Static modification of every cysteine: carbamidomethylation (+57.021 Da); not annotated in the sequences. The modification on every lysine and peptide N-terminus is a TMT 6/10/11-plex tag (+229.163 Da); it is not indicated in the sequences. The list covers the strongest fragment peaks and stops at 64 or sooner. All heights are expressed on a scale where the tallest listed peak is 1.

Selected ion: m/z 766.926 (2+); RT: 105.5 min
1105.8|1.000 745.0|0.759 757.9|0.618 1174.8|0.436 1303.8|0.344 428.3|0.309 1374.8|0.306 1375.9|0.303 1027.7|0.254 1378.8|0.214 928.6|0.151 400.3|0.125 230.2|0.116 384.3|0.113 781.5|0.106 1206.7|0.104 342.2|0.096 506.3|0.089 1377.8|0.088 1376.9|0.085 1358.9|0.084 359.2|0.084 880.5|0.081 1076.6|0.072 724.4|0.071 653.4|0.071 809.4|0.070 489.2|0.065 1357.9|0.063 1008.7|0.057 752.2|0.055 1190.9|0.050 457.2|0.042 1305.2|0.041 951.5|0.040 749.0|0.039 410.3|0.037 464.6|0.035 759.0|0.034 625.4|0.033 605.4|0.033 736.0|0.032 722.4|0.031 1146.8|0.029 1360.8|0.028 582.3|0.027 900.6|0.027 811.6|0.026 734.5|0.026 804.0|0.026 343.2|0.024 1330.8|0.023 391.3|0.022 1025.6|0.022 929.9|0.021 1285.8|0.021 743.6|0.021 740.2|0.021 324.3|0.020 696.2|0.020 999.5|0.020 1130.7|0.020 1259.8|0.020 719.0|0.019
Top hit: PTPGAAGFVFPSR (prob. 99%)
Monoisotopic mass: 1531.8350 Da
Matched intensity: 56%
Bond coverage: 11 of 12
Species: Paratrimastix pyriformis
Stretches of unproven order: P11-S12
Ion assignments: 342.2 = y3-NH3; 359.2 = y3; 400.3 = a2; 410.3 = b2-H2O; 428.3 = b2; 489.2 = y4-NH3; 506.3 = y4; 582.3 = b4; 605.4 = y5; 625.4 = a5; 653.4 = b5; 724.4 = b6; 734.5 = y6-H2O; 757.9 = prec-H2O 2+; 781.5 = b7; 809.4 = y7; 880.5 = y8; 900.6 = a8; 928.6 = b8; 951.5 = y9; 1008.7 = y10; 1027.7 = b9; 1105.8 = y11; 1174.8 = b10; 1206.7 = y12; 1330.8 = a12; 1358.9 = b12

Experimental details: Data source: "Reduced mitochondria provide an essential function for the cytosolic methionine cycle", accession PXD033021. The biological source of the sample is Paratrimastix pyriformis. The proteins were cleaved with trypsin. Precursors were fragmented using CID; instrument: Orbitrap Fusion. Low-resolution MS/MS; allow 0.5 m/z on fragment masses.